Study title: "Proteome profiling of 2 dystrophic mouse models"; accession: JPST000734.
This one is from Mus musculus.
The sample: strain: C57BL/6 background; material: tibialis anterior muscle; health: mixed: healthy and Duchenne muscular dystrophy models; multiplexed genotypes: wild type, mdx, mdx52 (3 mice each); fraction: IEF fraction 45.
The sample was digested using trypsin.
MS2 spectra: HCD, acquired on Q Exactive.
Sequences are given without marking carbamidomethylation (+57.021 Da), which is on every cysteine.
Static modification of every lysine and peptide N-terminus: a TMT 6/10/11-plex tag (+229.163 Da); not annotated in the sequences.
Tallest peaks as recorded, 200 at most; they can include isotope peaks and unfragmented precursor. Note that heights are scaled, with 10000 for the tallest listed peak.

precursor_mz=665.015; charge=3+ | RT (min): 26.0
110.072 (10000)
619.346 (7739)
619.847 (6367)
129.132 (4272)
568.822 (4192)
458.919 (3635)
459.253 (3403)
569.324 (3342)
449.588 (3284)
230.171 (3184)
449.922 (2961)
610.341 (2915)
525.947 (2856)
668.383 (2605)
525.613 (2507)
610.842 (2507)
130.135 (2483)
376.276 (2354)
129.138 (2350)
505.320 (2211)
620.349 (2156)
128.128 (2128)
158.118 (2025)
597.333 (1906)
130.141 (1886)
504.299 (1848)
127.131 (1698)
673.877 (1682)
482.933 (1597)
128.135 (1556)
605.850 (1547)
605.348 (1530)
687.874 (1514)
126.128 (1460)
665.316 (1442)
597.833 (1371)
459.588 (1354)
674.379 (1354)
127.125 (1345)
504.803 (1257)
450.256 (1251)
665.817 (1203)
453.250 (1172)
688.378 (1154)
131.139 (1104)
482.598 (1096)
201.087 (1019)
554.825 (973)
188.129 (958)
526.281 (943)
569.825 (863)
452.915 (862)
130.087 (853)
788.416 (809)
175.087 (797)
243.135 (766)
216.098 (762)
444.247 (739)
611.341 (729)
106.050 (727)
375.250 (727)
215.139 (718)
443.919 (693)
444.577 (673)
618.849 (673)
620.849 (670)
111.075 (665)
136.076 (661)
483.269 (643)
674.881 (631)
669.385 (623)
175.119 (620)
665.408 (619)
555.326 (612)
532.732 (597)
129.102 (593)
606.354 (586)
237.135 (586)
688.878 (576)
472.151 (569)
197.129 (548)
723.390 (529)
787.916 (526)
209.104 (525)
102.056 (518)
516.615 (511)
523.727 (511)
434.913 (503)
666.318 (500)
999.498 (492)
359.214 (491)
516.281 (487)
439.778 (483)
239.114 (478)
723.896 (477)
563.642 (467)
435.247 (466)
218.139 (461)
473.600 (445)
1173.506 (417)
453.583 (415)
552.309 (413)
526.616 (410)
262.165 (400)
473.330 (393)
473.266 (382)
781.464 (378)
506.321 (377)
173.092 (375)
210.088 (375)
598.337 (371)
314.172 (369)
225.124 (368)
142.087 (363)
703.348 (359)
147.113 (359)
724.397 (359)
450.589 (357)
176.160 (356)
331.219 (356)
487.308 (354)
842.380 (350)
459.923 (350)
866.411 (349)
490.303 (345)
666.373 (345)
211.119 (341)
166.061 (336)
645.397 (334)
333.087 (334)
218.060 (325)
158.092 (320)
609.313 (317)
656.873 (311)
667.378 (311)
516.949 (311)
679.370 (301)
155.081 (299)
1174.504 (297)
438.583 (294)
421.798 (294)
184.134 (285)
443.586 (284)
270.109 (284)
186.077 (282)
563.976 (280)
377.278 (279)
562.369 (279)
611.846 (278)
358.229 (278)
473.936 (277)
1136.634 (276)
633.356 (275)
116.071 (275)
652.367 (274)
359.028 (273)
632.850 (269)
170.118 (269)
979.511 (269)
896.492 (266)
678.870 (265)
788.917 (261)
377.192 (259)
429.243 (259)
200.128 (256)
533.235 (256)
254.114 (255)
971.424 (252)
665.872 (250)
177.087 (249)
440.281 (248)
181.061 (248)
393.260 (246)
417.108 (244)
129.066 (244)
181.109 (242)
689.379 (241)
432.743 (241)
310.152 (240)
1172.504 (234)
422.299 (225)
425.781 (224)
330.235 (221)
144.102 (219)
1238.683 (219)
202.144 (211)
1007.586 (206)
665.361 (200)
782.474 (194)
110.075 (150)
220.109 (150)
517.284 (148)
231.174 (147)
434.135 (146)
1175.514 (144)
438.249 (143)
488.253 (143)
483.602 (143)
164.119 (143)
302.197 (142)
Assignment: QKYEETHAELEAS [secure, 99%]
Molecular formula: C81[13C]8H139N19[15N]2O30 | Explained intensity: 45% | Bond coverage: 10 of 12 | Peptide ends: one end was not made by the enzyme | Order not fixed by the main ion series: K2-Y3, L10-E11
Peak identities: 110.072 = imm(H), 619.346 = b6(2+), 619.847 = b6(2+) isotope, 129.132 = tag reporter, 568.822 = b5(2+), 569.324 = b5(2+) isotope, 230.171 = tag ion, 610.341 = b6-H2O(2+), 610.842 = b6-H2O(2+) isotope, 130.135 = tag reporter, 129.138 = tag reporter, 620.349 = b6(2+) 2nd isotope, 128.128 = tag reporter, 130.141 = tag reporter, 504.299 = b4(2+), 127.131 = tag reporter, 128.135 = tag reporter, 687.874 = b7(2+), 126.128 = tag reporter, 127.125 = tag reporter, 504.803 = b4(2+) isotope, 688.378 = b7(2+) isotope, 131.139 = tag reporter, 569.825 = b5(2+) 2nd isotope, 788.416 = b9(2+) isotope, 611.341 = b6-H2O(2+) 2nd isotope, 106.050 = y1, 620.849 = b6(2+) 3rd isotope, 111.075 = imm(H) isotope, 136.076 = imm(Y), 688.878 = b7(2+) 2nd isotope, 723.390 = b8(2+), 787.916 = b9(2+), 102.056 = imm(E), 439.778 = b3(2+), 723.896 = b8(2+) isotope, 314.172 = int AEL, 724.397 = b8(2+) 2nd isotope, 679.370 = b7-H2O(2+) isotope, 611.846 = b6-H2O(2+) 3rd isotope, 358.229 = b1, 1136.634 = b5, 678.870 = b7-H2O(2+), 788.917 = b9(2+) 2nd isotope, 177.087 = y2, 440.281 = b3(2+) isotope, 689.379 = b7(2+) 3rd isotope, 310.152 = int THA, 330.235 = a1, 1007.586 = b4, 231.174 = tag ion isotope